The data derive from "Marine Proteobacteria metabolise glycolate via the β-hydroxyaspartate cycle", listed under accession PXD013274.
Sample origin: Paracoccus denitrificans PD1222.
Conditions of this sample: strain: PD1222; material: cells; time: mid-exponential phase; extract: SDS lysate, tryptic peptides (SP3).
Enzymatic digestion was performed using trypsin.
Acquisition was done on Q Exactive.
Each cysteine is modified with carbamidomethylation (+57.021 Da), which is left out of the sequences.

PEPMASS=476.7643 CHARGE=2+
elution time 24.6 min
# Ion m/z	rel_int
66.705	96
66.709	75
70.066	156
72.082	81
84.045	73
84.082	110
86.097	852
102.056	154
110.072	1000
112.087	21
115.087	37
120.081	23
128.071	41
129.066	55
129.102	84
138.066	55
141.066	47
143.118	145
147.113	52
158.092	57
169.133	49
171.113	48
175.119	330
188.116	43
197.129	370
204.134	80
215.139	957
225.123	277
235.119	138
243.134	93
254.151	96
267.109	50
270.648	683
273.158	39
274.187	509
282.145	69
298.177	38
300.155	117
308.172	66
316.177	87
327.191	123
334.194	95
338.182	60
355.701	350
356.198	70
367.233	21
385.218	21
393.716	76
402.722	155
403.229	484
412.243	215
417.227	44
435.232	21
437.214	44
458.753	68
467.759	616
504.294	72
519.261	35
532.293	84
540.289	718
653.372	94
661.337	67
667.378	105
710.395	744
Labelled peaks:
Imm-H 110.072
a2 215.139
Imm-L/I 86.097
y6 710.395
y4 540.289
y4²⁺ 270.648
prec-H2O²⁺ 467.759
y2 274.187
y3 403.229
y6²⁺ 355.701
y1 175.119
b2-H2O 225.123
y7²⁺ 412.243
a1 102.056
LG-CO internal 143.118
y5²⁺ 327.191
b3 300.155
y5 653.372
b2 243.134
b5-H2O 532.293
Imm-V 72.082
Imm-E-H2O 84.045
b3-H2O 282.145
b6-H2O 661.337
GLH internal 308.172
y1-NH3 158.092
HE internal 267.109
LG internal 171.113
GLHE internal 437.214
Imm-R-NH3 112.087
y3-H2O 385.218
Likeliest peptide: ELGLHEVR, 99%
Theoretical neutral mass: 951.5138 Da
Explained intensity: 78%
Protein match: Large ribosomal subunit protein bL9 (rplI, A1B0F6)
Location: 122-129
Organism: Paracoccus denitrificans
Order not shown by the fragments: none